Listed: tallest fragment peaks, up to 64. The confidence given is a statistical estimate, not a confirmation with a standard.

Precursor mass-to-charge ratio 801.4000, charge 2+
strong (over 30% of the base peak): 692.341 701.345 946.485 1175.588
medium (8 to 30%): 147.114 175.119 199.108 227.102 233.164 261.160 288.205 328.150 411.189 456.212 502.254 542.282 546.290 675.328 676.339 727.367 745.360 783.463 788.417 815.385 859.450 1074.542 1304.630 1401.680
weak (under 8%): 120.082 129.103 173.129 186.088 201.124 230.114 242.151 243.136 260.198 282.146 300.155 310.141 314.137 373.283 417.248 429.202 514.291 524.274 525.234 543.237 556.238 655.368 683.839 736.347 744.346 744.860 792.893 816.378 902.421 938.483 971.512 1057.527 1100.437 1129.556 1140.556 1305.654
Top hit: LSPETQSAIEQ(deam)EIR
Match confidence: fairly confident
Monoisotopic mass: 1600.7944 Da
Mass error: -5.6 ppm
Bond coverage: 13 of 13
Source protein: ATP-dependent zinc metalloprotease YME1L1 (YME1L1, Q96TA2)
Species: Homo sapiens
Matched peaks: a2+ (173.129), y1+ (175.119), internal PE-CO (199.108), b2+ (201.124), internal PE (227.102), internal TQ (230.114), internal IE (243.136), y2+ (288.205), internal PET-H2O (310.141), internal SPE (314.137), internal PET (328.150), y3+ (417.248), internal PETQS (543.237), y4+ (546.290), y5+ (675.328), y12-H2O++ (692.341), y12++ (701.345), y13-NH3++ (736.347), y13++ (744.860), y13++ 13C (745.360), y6+ (788.417), parent-NH3++ (792.893), y7+ (859.450), y8+ (946.485), y9-NH3+ (1057.527), y9+ (1074.542), y10+ (1175.588), y11+ (1304.630), y12+ (1401.680)

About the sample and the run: The sample was sourced from Homo sapiens. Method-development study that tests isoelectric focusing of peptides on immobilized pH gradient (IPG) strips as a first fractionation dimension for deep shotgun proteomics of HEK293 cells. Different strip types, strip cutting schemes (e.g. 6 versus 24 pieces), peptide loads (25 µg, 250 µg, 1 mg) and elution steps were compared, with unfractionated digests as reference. Cleaved with trypsin. The peptide ions were fragmented by HCD.